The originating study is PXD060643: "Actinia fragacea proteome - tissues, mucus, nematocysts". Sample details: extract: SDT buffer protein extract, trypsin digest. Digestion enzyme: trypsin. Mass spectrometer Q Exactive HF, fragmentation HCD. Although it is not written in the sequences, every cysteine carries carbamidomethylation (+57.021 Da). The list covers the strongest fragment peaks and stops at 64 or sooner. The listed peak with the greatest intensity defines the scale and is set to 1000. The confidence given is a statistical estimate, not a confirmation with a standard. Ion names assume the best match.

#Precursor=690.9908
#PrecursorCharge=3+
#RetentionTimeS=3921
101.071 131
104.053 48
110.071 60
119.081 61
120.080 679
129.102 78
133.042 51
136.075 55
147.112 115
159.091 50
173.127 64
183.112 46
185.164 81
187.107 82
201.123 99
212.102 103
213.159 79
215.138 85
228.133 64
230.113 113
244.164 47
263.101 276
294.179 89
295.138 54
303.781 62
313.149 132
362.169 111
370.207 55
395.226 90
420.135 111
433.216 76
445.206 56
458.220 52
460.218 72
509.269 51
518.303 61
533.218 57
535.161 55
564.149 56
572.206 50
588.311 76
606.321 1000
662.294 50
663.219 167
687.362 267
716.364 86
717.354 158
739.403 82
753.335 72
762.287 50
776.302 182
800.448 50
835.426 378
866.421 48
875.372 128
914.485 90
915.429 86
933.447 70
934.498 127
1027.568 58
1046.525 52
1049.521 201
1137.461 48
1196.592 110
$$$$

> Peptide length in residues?
18 residues in total.

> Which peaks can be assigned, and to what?
ion	m/z
a2	101.071
imm F	120.080
y1-H2O	129.102
imm C(cam)	133.042
y1	147.112
internal VT-CO	173.127
internal VT-H2O	183.112
internal VL-CO	185.164
internal VT	201.123
internal PN	212.102
internal VL	213.159
internal TQ	230.113
internal FD	263.101
y2	294.179
internal PNT-H2O	295.138
internal PNT	313.149
internal VFD	362.169
y3	395.226
internal CCV	420.135
internal PNTF	460.218
y4	509.269
internal CCVL	533.218
internal DCCV	535.161
b5	564.149
y5-H2O	588.311
y5	606.321
b6	663.219
y6-H2O	716.364
y6-NH3	717.354
b7	776.302
y7	835.426
b8	875.372
y8	934.498
y9	1049.521
b10	1137.461
y10	1196.592

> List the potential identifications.
GADCCVLVFDVTQPNTFK (99%)